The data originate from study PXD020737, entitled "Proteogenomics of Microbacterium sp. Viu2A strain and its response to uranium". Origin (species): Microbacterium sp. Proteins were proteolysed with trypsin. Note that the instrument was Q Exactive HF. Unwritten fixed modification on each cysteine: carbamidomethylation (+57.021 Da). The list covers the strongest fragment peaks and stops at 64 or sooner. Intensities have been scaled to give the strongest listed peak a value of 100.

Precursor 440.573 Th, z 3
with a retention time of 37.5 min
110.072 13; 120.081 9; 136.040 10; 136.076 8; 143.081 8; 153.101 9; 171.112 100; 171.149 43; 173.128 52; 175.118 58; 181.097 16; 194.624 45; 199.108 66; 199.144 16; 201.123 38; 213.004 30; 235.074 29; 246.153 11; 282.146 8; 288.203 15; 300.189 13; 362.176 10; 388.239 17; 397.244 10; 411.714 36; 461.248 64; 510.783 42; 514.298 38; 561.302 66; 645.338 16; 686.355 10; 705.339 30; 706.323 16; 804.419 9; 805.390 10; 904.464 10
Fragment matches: y1+ +R 175.12; y3+ +GR 388.24; y3++ 194.62; y6++ +GYD 362.18; y7++ +V 411.71; y8++ +V 461.25; y9++ +V 510.78; y10++ +T 561.30; b2+ +TP 199.11; y6-H2O+ 705.34; y6-NH3+ 706.32; y7-H2O+ 804.42; y7-NH3+ 805.39; y8-NH3+ 904.46; b2-H2O+ 181.10; b3-H2O+ 282.15; a2+ 171.11; int. VV-CO 171.15; int. TV-CO 173.13; int. VV 199.14; int. TV 201.12; int. TVV 300.19; int. PTVV 397.24; imm Y 136.08
Peptide call: TPTVVVGYDGRR
Confidence in the match: 99%
Molecular formula: C57H94N18O18; Monoisotopic mass: 1318.6993 Da; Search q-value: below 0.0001; Neutral mass: 1318.697 Da; Order not shown by the fragments: T1-P2, G7-D9, G10-R11